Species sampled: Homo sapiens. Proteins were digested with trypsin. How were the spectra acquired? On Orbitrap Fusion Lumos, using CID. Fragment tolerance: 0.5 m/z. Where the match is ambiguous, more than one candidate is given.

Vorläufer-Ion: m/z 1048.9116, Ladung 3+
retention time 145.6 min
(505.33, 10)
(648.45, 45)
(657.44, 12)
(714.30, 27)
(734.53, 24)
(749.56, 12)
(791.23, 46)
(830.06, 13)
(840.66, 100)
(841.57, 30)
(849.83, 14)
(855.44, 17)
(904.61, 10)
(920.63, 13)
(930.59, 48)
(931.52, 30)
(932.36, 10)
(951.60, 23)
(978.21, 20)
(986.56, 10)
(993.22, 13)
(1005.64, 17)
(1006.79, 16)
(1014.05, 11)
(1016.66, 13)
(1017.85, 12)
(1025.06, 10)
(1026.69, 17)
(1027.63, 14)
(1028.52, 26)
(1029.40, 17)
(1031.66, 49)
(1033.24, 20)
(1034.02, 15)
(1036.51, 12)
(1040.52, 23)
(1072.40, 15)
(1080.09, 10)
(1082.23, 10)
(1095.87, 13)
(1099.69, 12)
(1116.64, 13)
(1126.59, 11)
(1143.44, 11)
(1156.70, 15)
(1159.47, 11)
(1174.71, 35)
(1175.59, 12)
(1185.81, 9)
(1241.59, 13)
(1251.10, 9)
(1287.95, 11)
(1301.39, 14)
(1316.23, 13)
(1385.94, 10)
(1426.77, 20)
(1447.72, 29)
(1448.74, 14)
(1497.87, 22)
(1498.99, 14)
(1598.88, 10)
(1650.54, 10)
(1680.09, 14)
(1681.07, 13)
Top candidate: (+229.16)-TLGANAQTLTLLATVC(+57.02)LEDPVTQEK(+229.16) (confidence 90%)
Modified residues: a TMT 6/10/11-plex tag on the N-terminus, carbamidomethylation on C16 and a TMT 6/10/11-plex tag on K25; Molecular formula: C131[13C]8H236N32[15N]2O45S; Explained intensity: 48%; Cleavages seen: 10 of 24; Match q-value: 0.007; Species: Homo sapiens
Ion assignments: 505.33 (y2 +EK(+229.16)) | 734.53 (y4 +TQ) | 930.59 (y6 +PV) | 1174.71 (y8 +ED) | 1447.72 (y10 +C(+57.02)L) | 1080.09 (y17²⁺) | 986.56 (b8) | 1099.69 (b9 +L) | 1426.77 (b12 +TLL) | 714.30 (b12²⁺) | 1497.87 (b13 +A) | 749.56 (b13²⁺) | 1598.88 (b14 +T) | 849.83 (b15²⁺ +V) | 1028.52 (y7-NH3) | 791.23 (b14-H2O²⁺) | 840.66 (b15-H2O²⁺) | 920.63 (b16-H2O²⁺) | 1156.70 (b20²⁺ or y8-H2O) | 931.52 (y6 13C) | 1029.40 (y7-NH3 13C) | 1175.59 (y8 13C) | 1448.74 (y10 13C) | 1498.99 (b13 13C)